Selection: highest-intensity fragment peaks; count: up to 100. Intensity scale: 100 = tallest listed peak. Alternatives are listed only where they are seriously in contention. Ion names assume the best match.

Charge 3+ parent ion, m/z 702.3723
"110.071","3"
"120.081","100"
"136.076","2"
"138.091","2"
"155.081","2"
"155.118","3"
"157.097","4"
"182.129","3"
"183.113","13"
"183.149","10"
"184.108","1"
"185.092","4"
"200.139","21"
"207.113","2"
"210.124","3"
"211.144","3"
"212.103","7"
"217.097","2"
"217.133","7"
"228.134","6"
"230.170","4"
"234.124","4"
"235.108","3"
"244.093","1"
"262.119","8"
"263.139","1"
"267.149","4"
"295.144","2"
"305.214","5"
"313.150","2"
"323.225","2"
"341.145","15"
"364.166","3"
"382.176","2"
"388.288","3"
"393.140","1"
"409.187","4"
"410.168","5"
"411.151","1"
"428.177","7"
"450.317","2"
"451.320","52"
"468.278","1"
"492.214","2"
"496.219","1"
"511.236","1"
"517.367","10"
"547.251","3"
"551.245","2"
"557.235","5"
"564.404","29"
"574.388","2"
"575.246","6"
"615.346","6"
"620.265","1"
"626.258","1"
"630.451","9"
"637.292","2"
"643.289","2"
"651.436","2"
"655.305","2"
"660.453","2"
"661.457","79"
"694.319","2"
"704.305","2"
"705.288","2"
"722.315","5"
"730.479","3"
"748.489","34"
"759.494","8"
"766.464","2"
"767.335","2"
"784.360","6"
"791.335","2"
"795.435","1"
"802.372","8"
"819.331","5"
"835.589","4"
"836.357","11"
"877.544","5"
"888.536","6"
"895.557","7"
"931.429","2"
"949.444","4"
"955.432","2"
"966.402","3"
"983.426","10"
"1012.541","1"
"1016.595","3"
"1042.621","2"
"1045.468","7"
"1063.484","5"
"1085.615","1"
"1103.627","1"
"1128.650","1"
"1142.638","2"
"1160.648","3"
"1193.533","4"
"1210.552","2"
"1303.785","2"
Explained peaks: 120.081 immonium F, 661.457 y3, 451.320 y1, 748.489 y4, 564.404 y2, 200.139 a2, 341.145 internal PNE, 183.149 internal PL-CO, 802.372 b7, 262.119 internal FN, 212.103 internal PN, 895.557 y5, 428.177 internal PNES, 1045.468 b9-H2O, 228.134 b2, 784.360 b7-H2O, 575.246 internal PNESF, 1063.484 b9, 877.544 y5-H2O, 722.315 internal PNESFF, 305.214 tag ion, 157.097 internal SP-CO, 1193.533 b10-NH3, 234.124 internal FN-CO, 409.187 internal FFN, 267.149 internal FF-CO, 949.444 b8, 185.092 internal SP, 235.108 internal SF, 211.144 internal PL, 210.124 b2-H2O, 364.166 internal SFF-H2O, 730.479 y4-H2O, 295.144 internal FF, 551.245 b5-NH3, 655.305 b6, 207.113 internal SF-CO, 637.292 b6-H2O, 931.429 b8-H2O, 1042.621 y6, 1210.552 b10, 382.176 internal SFF, 217.097 internal SF-H2O, 496.219 internal SFFN, 244.093 internal NE, 184.108 internal PN-CO
Call: QVPNESFFNFFSPLK(tmtpro), probability 99%
Mods: a TMTpro tag on K15
Precursor mass error: -0.2 ppm
Explained intensity: 73%
Bonds covered: 10 of 14
Order taken from the database: Q1-V2, P3-S6

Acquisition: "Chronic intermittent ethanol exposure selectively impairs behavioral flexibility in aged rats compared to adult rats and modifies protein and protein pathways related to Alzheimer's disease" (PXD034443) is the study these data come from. Sample source (organism): Rattus norvegicus. Experimental condition: material: hippocampus; time: young adult (8 weeks old at start); tmt mix: ethanol gavage and water gavage rats; fraction: 13. Enzyme: trypsin. MS/MS acquired on Q Exactive HF.